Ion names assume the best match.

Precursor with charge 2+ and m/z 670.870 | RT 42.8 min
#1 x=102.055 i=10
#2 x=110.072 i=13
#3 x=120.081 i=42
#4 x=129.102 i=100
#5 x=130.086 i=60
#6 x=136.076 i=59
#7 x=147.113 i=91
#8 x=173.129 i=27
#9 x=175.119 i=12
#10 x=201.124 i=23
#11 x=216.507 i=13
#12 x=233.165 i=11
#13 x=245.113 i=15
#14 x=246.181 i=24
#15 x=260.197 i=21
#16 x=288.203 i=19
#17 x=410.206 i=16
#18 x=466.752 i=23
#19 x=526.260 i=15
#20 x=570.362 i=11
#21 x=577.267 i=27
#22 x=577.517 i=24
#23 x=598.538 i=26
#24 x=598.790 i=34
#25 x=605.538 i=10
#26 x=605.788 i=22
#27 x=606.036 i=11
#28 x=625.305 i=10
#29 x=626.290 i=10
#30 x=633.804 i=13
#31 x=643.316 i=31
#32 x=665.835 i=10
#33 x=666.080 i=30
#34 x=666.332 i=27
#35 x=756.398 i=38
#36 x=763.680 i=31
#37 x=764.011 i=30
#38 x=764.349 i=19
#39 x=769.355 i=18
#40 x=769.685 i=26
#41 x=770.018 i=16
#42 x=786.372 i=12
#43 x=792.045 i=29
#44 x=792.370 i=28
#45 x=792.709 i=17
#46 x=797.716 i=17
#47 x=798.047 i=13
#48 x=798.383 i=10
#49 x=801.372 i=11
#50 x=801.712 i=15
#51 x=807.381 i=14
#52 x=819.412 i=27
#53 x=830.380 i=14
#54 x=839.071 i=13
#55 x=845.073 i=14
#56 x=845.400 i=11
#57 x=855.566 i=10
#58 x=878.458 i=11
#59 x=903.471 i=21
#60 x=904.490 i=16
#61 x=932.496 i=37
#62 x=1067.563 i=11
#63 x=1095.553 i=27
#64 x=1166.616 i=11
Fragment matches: y1+ +K 147.113, y2+ +V 246.181, b7+ 819.412, b7++ 410.206, b8+ +L 932.496, b8++ 466.752, b9+ +Y 1095.553, y1-H2O+ 129.102, y1-NH3+ 130.086, a9+ 1067.563, Y immonium 136.076
Interpretation: TRYQGVNLYVK 0.60

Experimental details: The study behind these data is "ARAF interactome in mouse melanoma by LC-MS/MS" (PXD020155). The specimen is from Mus musculus. Conditions of this sample: strain: NRAS-mutated mouse melanoma cells; material: cultured melanoma cells; medium: HAM F-12 with 10% fetal bovine serum; extract: anti-ARAF immunoprecipitation, on-bead tryptic digest. Proteolysis was carried out with trypsin. How were the spectra acquired? On Q Exactive HF-X, using HCD.